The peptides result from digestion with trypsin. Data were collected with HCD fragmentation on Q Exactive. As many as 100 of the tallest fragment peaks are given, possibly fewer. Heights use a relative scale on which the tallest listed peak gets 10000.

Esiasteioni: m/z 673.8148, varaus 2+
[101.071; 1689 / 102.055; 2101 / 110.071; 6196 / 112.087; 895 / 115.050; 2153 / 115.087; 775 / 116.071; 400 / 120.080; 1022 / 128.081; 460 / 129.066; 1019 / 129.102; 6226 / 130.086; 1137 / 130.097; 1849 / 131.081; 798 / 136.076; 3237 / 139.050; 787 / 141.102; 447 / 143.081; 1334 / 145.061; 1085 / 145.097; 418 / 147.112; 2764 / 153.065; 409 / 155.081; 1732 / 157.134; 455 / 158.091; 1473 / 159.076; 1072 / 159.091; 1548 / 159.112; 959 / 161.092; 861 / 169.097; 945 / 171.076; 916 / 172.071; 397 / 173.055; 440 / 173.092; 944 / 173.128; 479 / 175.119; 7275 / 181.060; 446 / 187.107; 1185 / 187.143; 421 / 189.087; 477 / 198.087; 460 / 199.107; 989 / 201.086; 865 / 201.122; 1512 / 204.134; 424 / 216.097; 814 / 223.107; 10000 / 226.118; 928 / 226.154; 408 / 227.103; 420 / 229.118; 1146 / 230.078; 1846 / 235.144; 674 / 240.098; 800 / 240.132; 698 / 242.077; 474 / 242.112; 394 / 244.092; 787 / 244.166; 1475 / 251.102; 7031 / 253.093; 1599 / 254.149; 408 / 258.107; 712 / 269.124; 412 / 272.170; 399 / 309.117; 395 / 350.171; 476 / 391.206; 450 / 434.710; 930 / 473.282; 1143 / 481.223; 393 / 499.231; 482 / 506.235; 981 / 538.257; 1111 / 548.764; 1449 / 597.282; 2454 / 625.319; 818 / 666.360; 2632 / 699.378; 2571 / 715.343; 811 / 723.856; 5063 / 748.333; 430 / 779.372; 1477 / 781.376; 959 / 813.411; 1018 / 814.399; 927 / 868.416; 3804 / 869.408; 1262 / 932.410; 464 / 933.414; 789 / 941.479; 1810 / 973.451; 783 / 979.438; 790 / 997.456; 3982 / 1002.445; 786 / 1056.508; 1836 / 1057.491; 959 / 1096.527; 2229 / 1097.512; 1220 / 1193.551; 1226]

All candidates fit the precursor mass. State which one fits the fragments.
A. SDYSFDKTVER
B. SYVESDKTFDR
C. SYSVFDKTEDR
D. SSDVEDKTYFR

Pick B, SYVESDKTFDR. Tally of matched b and y ions: 1 for A, 13 for B, 5 for C and 1 for D.

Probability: 99%
Matched peaks:
mz,ion
102.06,imm. E
112.09,imm. R-NH3
120.08,imm. F
136.08,imm. Y
158.09,y1-NH3
175.12,y1
223.11,a2
251.10,b2
350.17,b3
434.71,y7++
499.23,y8++
538.26,y4
548.76,y9++
666.36,y5
781.38,y6
868.42,y7
979.44,y8-H2O
997.46,y8
1057.49,b9
1096.53,y9